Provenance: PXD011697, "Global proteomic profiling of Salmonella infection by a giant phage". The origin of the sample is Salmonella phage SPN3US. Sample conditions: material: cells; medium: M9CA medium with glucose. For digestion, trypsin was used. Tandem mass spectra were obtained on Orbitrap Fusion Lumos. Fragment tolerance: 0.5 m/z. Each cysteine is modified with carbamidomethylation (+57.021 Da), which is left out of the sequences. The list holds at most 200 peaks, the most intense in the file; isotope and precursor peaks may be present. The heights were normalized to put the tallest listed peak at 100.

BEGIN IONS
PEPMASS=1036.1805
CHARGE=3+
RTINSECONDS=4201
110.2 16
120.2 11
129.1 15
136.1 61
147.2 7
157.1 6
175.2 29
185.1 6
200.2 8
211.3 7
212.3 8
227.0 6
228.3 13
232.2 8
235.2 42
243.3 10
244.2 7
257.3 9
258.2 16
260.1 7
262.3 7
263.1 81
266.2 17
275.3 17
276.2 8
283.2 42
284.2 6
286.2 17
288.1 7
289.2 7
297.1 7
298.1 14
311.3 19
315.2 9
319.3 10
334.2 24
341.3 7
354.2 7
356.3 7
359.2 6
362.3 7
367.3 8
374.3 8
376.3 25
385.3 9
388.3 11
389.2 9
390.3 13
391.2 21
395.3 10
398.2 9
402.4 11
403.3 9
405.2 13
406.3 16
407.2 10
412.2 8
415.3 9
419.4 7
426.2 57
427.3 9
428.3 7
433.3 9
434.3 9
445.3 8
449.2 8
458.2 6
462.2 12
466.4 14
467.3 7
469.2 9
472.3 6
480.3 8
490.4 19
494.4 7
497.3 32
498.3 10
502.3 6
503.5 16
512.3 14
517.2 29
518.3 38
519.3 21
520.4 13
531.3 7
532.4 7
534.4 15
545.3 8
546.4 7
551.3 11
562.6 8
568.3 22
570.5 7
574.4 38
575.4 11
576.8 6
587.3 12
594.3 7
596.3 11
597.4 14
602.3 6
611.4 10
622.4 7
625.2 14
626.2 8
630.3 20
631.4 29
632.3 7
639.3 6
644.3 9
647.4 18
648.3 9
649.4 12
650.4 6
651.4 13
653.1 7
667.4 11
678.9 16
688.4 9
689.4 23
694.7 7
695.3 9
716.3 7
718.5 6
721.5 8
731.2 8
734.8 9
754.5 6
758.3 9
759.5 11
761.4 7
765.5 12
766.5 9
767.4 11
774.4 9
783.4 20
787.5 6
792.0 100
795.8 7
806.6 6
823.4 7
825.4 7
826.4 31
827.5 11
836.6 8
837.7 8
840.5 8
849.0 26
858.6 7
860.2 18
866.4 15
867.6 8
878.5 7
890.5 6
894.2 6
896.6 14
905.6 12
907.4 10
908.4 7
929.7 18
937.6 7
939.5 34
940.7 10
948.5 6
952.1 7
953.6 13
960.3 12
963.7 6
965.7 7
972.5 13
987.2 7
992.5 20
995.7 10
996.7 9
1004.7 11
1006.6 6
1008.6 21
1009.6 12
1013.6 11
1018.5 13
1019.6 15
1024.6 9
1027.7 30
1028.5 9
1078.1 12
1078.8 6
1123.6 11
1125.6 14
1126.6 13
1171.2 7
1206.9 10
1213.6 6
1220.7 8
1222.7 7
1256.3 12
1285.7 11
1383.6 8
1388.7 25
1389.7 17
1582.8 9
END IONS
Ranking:
* YFDAVVAADHVQHHKPAPDTFLLCAQR, probability 99%
Mods: only the fixed ones
Formula: C140H208N40O39S
Explained intensity: 24%
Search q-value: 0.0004
Precursor neutral mass: 3105.520 Da
Residues the ladder does not order: Y1-F2, A8-D9, V11-K15, P16-A17, F21-L22, A25-Q26
Fragment matches:
immonium Y: 136.1
b3: 426.2
a2: 283.2
b4: 497.3
y4-NH3: 517.2
y1: 175.2
y12: 1388.7
y8: 1008.6
y5-NH3: 630.3
b18++: 992.5
b2: 311.3
b15++: 860.2
y5: 647.4
y2-NH3: 286.2
y12 M+1: 1389.7
immonium H: 110.2
y4: 534.4
y22++: 1256.3
y18++: 1078.1
immonium F: 120.2
b5: 596.3
y9: 1123.6
b4 M+1: 498.3
y7: 907.4
y21++: 1206.9
b6: 695.3
y5 M+1: 648.3
b3 M+1: 427.3
a4: 469.2
y10: 1220.7
b10++: 545.3
y3: 374.3
y20++: 1171.2
y7-NH3: 890.5